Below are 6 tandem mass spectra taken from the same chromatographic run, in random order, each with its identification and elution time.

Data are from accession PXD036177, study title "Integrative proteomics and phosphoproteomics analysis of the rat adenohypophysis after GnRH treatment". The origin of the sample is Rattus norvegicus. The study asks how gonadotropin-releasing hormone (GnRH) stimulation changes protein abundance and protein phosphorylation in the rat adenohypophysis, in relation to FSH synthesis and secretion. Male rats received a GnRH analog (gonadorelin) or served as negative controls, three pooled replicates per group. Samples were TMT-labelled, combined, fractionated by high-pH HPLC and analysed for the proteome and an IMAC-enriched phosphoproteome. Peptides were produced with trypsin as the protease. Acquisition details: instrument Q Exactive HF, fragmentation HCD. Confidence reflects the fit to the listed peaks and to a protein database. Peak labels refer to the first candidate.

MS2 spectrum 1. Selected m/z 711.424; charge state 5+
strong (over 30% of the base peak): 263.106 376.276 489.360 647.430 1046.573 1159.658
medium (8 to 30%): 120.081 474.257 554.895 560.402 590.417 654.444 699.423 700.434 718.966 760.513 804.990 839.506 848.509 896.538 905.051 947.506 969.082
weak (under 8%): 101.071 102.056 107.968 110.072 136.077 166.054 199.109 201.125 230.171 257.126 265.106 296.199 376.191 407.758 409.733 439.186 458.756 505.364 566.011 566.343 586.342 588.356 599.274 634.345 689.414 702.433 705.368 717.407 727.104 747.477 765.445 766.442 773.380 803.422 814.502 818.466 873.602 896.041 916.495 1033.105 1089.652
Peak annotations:
m/z 376.28: y1 +K[TMT6plex]
m/z 489.36: y2 +L
m/z 560.40: y3 +A
m/z 647.43: y4 +S
m/z 760.51: y5 +I
m/z 873.60: y6 +I
m/z 505.36: b5++
m/z 554.90: b6++ +V
m/z 590.42: b7++ +A
m/z 654.44: b8++ +Q
m/z 718.97: b9++ +E
m/z 747.48: b10++ +G
m/z 804.99: b11++ +D
m/z 848.51: b12++ +S
m/z 905.05: b13++ +L
m/z 969.08: b14++ +Q
m/z 1033.11: b15++ +Q
m/z 1089.65: b16++ +L
m/z 839.51: b12-H2O++
m/z 896.04: b13-H2O++
m/z 896.54: b13-NH3++
m/z 201.13: int. SL
m/z 257.13: int. QQ
m/z 101.07: imm(Q)
m/z 102.06: imm(E)
m/z 230.17: intact tag
Proposed sequence: [TMT6plex]-K[TMT6plex]VPILVAQEGDSLQQLNDSSVIISALK[TMT6plex], secure
Recorded at 51.8 min

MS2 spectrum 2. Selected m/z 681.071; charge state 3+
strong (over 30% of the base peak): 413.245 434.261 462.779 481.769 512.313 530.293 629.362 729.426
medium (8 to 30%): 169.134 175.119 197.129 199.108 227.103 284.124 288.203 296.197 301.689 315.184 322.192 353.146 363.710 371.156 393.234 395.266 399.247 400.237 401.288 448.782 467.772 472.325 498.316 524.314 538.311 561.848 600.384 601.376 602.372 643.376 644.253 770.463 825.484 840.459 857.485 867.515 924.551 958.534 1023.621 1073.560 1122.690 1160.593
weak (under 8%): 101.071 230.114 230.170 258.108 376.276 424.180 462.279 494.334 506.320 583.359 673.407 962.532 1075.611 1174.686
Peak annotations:
m/z 376.28: y1 +K[TMT6plex]
m/z 602.37: y3 +PE
m/z 301.69: y3++
m/z 673.41: y4 +A
m/z 770.46: y5 +P
m/z 867.52: y6 +P
m/z 434.26: y6++
m/z 393.23: b1 +[TMT6plex]-Y
m/z 506.32: b2 +L
m/z 643.38: b3 +H
m/z 322.19: b3++
m/z 400.24: b5++ +VG
m/z 962.53: b6 +Y
m/z 481.77: b6++
m/z 1075.61: b7 +I
m/z 538.31: b7++
m/z 1174.69: b8 +V
m/z 230.17: intact tag
Proposed sequence: [TMT6plex]-YLHVGYIVPPAPEK[TMT6plex], secure
Apparently also in the isolation window: [TMT6plex]-YHVPVVVVPEGSASDTQEQAILR, charge 4, m/z 681.62; its peaks: y1 175.12, y2 288.20, y3 401.29, y4 472.33, b2 530.29, y5 600.38, b3 629.36, y6 729.43, b5 825.48, y7 857.49, b6 924.55, y8 958.53, b7 1023.62, y9 1073.56, b8 1122.69, y10 1160.59
Recorded at 44.4 min

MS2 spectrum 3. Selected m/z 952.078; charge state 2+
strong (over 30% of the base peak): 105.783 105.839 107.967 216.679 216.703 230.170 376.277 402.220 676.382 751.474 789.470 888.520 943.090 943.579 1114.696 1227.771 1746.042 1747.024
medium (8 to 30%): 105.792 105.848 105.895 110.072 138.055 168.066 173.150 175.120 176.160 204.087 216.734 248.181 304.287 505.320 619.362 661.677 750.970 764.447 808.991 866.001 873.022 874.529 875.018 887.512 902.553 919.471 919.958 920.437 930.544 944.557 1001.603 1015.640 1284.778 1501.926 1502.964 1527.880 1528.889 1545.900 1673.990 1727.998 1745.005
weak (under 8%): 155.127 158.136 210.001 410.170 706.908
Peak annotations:
m/z 376.28: y1 +K[TMT6plex]
m/z 505.32: y2 +E
m/z 619.36: y3 +N
m/z 676.38: y4 +G
m/z 789.47: y5 +I
m/z 902.55: y6 +L
m/z 1015.64: y7 +L
m/z 1501.93: y9 +K[TMT6plex]E
m/z 751.47: y9++
m/z 808.99: y10++ +D
m/z 402.22: b2 +[TMT6plex]-GD
m/z 888.52: b4 +K[TMT6plex]E
m/z 1001.60: b5 +L
m/z 1114.70: b6 +L
m/z 1227.77: b7 +I
m/z 1284.78: b8 +G
m/z 1527.88: b10 +NE
m/z 764.45: b10++
m/z 943.58: p-NH3++
m/z 230.17: intact tag
m/z 1528.89: b10 iso1
Proposed sequence: [TMT6plex]-GDK[TMT6plex]ELLIGNEK[TMT6plex], secure
Recorded at 34.4 min

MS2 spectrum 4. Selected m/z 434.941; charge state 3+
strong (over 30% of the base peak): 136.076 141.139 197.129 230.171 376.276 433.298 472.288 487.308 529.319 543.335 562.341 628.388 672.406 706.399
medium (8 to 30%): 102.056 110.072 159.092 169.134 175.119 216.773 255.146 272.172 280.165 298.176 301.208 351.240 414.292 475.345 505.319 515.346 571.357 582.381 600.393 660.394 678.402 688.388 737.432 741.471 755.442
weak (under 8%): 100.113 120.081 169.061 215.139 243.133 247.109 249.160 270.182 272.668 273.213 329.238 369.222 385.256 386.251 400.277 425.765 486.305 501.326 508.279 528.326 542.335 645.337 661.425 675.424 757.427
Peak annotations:
m/z 376.28: y1 +K[TMT6plex]
m/z 433.30: y2 +G
m/z 562.34: y3 +E
m/z 675.42: y4 +L
m/z 329.24: b1 +[TMT6plex]-V
m/z 400.28: b2 +A
m/z 529.32: b3 +E
m/z 628.39: b4 +V
m/z 741.47: b5 +L
m/z 272.67: y3-H2O++
m/z 501.33: a3
m/z 600.39: a4
m/z 102.06: imm(E)
m/z 230.17: intact tag
Proposed sequence: [TMT6plex]-VAEVLEGK[TMT6plex], secure
Recorded at 39.5 min

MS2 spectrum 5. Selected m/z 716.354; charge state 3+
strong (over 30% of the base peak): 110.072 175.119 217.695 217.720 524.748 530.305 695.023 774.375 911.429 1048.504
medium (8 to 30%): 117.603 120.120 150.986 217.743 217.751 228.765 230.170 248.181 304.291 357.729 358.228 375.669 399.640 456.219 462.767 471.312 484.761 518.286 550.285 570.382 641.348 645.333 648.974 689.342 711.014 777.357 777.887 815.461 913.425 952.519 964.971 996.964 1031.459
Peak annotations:
m/z 175.12: y1 +R
m/z 530.31: y4 +QQV
m/z 645.33: y5 +D
m/z 774.38: y6 +E
m/z 911.43: y7 +H
m/z 456.22: y7++
m/z 1048.50: y8 +H
m/z 524.75: y8++
m/z 358.23: b1 +[TMT6plex]-Q
m/z 471.31: b2 +L
m/z 570.38: b3 +V
m/z 815.46: b5 +MN
m/z 952.52: b6 +H
m/z 550.29: b7++ +M[Oxidation]
m/z 1031.46: y8-NH3
m/z 695.02: p-CH4SO+++
m/z 110.07: imm(H)
m/z 230.17: intact tag
Proposed sequence: [TMT6plex]-QLVMNHM[Oxidation]HHEDQQVR, probable; else [TMT6plex]-QLVM[Oxidation]NHMHHEDQQVR, outside chance
Recorded at 11.2 min

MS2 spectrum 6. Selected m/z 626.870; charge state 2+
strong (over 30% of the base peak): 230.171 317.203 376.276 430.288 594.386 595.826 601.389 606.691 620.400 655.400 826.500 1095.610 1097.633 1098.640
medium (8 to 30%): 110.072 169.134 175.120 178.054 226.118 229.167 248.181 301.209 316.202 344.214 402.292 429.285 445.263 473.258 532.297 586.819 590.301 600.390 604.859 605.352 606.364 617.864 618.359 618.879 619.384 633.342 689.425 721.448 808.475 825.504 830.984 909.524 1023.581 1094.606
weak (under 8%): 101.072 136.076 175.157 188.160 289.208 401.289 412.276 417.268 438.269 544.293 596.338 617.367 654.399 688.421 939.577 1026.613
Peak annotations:
m/z 376.28: y1 +K[TMT6plex]
m/z 620.40: y3 +PF
m/z 721.45: y4 +T
m/z 808.48: y5 +S
m/z 909.52: y6 +T
m/z 344.21: b1 +[TMT6plex]-N
m/z 445.26: b2 +T
m/z 532.30: b3 +S
m/z 633.34: b4 +T
m/z 417.27: a2
m/z 605.35: a4
m/z 617.86: p-H2O++
m/z 618.36: p-NH3++
m/z 230.17: intact tag
Proposed sequence: [TMT6plex]-NTSTPFK[TMT6plex], secure
Recorded at 25.8 min